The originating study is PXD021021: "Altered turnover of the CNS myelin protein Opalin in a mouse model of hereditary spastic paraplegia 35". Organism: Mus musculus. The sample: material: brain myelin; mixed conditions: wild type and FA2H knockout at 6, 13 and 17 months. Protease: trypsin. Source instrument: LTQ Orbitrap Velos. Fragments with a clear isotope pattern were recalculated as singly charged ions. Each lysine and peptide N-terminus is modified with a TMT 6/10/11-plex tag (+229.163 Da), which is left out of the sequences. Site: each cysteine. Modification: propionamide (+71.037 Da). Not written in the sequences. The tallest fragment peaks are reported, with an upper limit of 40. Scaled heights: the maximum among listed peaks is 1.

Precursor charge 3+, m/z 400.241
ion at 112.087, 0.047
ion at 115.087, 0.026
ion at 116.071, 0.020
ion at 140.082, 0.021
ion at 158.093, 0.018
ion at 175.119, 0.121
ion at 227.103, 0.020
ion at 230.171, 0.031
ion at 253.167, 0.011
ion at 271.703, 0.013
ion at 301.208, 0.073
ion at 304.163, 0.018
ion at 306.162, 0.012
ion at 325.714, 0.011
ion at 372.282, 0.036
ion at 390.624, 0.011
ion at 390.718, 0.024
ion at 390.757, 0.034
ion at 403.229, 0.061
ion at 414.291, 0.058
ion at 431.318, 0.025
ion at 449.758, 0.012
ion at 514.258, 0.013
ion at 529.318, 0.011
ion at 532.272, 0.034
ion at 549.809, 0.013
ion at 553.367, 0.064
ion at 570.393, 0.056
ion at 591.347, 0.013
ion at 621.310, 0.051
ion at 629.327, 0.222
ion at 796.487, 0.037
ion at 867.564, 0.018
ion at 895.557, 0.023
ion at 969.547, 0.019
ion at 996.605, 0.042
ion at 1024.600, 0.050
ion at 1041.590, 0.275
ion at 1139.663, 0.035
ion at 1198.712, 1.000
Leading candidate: ALRPEVER
Posterior probability: 99%
Also possible: nothing close
Calculated monoisotopic mass: 1197.7033 Da | Share of listed intensity explained: 75% | Bonds covered: 7 of 7 | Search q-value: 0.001 | Protein: Dystonin (Dst, Q91ZU6) | Protein's organism: Mus musculus
Assigned peaks: 1198.712 -> parent; 629.327 -> y5; 175.119 -> y1; 301.208 -> b1; 553.367 -> b3-17; 403.229 -> y3; 414.291 -> b2; 570.393 -> b3; 1024.600 -> b7; 112.087 -> imm. R-17; 996.605 -> a7; 796.487 -> b5; 532.272 -> y4; 230.171 -> intact tag; 895.557 -> b6; 158.093 -> y1-17; 304.163 -> y2; 867.564 -> a6; 514.258 -> y4-18; 306.162 -> y5-18^2+; 449.758 -> y7^2+; 325.714 -> b4-17^2+